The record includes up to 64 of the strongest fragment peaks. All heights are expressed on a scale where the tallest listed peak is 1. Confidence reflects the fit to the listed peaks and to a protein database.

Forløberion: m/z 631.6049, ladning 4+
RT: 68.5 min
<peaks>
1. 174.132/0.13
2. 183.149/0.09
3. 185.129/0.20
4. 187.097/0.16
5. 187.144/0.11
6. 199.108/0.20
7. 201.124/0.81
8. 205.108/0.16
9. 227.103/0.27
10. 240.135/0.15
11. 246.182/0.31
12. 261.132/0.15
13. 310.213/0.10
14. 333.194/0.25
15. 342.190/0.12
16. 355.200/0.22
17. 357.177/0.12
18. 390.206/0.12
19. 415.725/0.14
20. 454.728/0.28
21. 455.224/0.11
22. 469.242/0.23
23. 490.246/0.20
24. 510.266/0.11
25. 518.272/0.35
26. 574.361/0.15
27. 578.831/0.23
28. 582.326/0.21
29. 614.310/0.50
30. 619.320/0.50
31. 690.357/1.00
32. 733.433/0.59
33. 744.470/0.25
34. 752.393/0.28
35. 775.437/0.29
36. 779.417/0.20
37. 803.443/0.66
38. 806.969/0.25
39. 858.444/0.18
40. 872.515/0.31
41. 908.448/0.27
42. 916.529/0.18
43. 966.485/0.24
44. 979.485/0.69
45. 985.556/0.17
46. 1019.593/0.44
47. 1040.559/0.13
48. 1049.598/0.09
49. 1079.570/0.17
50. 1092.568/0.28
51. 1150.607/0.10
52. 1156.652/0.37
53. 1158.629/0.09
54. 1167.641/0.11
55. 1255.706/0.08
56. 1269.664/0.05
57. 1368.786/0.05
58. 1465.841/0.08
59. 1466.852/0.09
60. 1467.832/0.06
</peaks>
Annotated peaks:
y2: 246.182
y5: 574.361
y7: 744.470
y8: 872.515
y9: 1019.593
y10: 1156.652
y10++: 578.831
y11: 1255.706
y12: 1368.786
y13: 1465.841
y13++: 733.433
y14++: 806.969
b2: 201.124
b9-H2O: 1040.559
PLV internal: 310.213
PEK internal: 355.200
NIE internal: 357.177
IEF internal: 390.206
PEKN internal: 469.242
PEKNI internal: 582.326
y13 M+1: 1466.852
Best candidate: VTPEKNIEFPLVHFQAVTQVVK
P(correct): 99%
Mods: none; Calculated monoisotopic mass: 2522.3897 Da; Matched intensity: 36%; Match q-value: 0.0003; Neutral mass: 2522.390 Da; Order not fixed by the main ion series: V1-T2, P3-E8, A16-V17, T18-V20, V21-K22

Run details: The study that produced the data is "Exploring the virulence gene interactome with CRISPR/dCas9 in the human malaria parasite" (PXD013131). Origin (species): Plasmodium falciparum 3D7. Experimental condition: strain: 3D7. Digestion of the proteins employed trypsin. Data were collected with HCD fragmentation on Q Exactive HF-X.